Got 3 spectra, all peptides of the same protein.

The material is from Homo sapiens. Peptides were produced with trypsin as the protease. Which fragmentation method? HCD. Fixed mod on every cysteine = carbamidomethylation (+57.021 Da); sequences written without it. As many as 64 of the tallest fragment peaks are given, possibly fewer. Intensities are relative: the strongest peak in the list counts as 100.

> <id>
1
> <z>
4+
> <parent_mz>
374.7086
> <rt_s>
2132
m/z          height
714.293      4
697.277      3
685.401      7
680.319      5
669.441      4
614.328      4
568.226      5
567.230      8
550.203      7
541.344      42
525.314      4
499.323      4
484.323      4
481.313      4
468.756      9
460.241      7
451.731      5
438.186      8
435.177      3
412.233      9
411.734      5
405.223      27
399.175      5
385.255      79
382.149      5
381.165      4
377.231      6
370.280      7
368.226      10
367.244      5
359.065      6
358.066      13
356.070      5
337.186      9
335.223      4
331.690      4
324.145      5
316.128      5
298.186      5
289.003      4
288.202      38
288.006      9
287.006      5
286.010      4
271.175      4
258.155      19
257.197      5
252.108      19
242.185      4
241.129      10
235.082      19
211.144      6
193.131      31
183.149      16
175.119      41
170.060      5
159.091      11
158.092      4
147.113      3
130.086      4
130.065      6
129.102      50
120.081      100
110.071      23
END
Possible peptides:
#1 FNHWELKGVPIR (0.99)
Annotated peaks: imm H at 110.071, imm F at 120.081, y1-NH3 at 158.092, imm W at 159.091, y1 at 175.119, int. PI-CO at 183.149, y3^2 at 193.131, int. PI at 211.144, int. LK at 242.185, int. NH at 252.108, y5^2 at 271.175, y2 at 288.202, int. WE at 316.128, int. HW at 324.145, y6^2 at 335.223, y3-H2O at 367.244, y3-NH3 at 368.226, b3-H2O at 381.165, b3-NH3 at 382.149, y3 at 385.255, b3 at 399.175, int. NHW at 438.186, y4 at 484.323, y5 at 541.344, int. NHWE at 567.230, b4-NH3 at 568.226, y6 at 669.441, b5-NH3 at 697.277, b5 at 714.293

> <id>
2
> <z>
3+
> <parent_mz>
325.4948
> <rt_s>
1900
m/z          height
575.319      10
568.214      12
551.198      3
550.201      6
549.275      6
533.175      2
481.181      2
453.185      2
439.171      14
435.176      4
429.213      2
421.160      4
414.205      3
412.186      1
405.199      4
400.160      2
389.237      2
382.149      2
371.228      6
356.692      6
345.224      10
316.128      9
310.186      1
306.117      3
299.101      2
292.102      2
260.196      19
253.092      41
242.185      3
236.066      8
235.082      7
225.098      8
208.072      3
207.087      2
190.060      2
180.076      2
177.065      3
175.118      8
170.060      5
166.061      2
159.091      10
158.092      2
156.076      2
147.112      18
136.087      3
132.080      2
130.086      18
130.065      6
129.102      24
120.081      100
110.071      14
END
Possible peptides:
#1 FN[Deamidated]HWELK (0.99)
Annotated peaks: imm H at 110.071, imm F at 120.081, y1-H2O at 129.102, y1-NH3 at 130.086, y1 at 147.112, imm W at 159.091, int. N[Deamidated]H-CO at 225.098, y2-H2O at 242.185, int. N[Deamidated]H at 253.092, y2 at 260.196, int. WE at 316.128, y5^2 at 356.692, y3-H2O at 371.228, b3-H2O at 382.149, y3 at 389.237, b3 at 400.160, y6-H2O^2 at 405.199, y6^2 at 414.205, int. WEL at 429.213, int. HWE-H2O at 435.176, int. N[Deamidated]HW at 439.171, int. HWE at 453.185, int. N[Deamidated]HWE at 568.214, y4 at 575.319

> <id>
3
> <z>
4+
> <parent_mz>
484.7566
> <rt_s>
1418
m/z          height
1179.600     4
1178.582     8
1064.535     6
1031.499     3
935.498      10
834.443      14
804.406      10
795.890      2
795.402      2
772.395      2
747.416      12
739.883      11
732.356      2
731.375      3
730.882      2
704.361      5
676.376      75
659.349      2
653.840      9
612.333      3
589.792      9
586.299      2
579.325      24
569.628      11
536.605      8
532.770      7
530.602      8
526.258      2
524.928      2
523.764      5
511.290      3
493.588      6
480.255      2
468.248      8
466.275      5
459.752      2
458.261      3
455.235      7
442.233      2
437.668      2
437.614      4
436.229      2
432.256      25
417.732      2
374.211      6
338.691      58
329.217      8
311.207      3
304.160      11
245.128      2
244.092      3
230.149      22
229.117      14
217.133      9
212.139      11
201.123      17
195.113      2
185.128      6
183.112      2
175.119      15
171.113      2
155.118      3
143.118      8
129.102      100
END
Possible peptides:
#1 TKVEATKNETSAPFKER (0.98)
Annotated peaks: y1 at 175.119, int. VE-CO at 201.123, b2-H2O at 212.139, int. PF-CO at 217.133, int. VE at 229.117, b2 at 230.149, int. NE at 244.092, int. PF at 245.128, y2 at 304.160, b3-H2O at 311.207, b3 at 329.217, y5^2 at 338.691, y6^2 at 374.211, y7^2 at 417.732, y3 at 432.256, y11^3 at 436.229, b4 at 458.261, y8^2 at 468.248, p-H2O^4 at 480.255, y13^3 at 493.588, b5-H2O at 511.290, y9-H2O^2 at 523.764, y9^2 at 532.770, y14^3 at 536.605, y15^3 at 569.628, y4 at 579.325, b11-H2O^2 at 586.299, y10^2 at 589.792, y11^2 at 653.840, y5-NH3 at 659.349, y5 at 676.376, y12^2 at 704.361, y13-H2O^2 at 730.882, y13-NH3^2 at 731.375, y13^2 at 739.883, y6 at 747.416, y14-H2O^2 at 795.402, y14-NH3^2 at 795.890, y14^2 at 804.406, y7 at 834.443, y8 at 935.498, y9 at 1064.535, y10 at 1178.582

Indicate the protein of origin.
Bifunctional glutamate/proline--tRNA ligase (EPRS1, P07814).